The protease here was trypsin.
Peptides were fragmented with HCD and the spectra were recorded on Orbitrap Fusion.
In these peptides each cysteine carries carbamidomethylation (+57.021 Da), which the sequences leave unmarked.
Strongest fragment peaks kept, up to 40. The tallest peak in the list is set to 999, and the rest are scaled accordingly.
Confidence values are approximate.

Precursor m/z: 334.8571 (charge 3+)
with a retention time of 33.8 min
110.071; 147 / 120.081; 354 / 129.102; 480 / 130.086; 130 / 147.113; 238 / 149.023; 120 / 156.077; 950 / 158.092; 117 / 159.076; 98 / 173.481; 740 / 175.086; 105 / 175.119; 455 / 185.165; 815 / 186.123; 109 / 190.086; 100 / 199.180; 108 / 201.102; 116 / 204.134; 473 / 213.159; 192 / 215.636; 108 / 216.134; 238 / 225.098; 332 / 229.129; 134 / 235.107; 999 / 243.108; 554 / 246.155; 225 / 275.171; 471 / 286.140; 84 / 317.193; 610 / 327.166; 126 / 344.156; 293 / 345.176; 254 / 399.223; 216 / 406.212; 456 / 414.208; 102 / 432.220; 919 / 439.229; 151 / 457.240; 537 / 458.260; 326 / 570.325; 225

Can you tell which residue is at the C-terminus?
Arginine, i.e. R.

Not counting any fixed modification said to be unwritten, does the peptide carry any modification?
The answer is no.

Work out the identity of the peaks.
{"y4": 432.220, "y3": 317.193, "b8-NH3^2": 406.212, "y1": 175.119, "b4": 458.260, "b3": 345.176, "b2": 216.134, "y2": 246.155, "y2-NH3": 229.129, "b3-H2O": 327.166, "y1-NH3": 158.092, "y4-H2O": 414.208}

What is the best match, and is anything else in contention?
- SKEILDAAR (confidence 99%)

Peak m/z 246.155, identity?
The ion at m/z 246.155 is y2, corresponding to the last 2 residues (AR), charge 1+.

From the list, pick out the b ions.
b2, b3 and b4.

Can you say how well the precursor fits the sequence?
The calculated m/z is 334.8575, so the error is -1.1 ppm.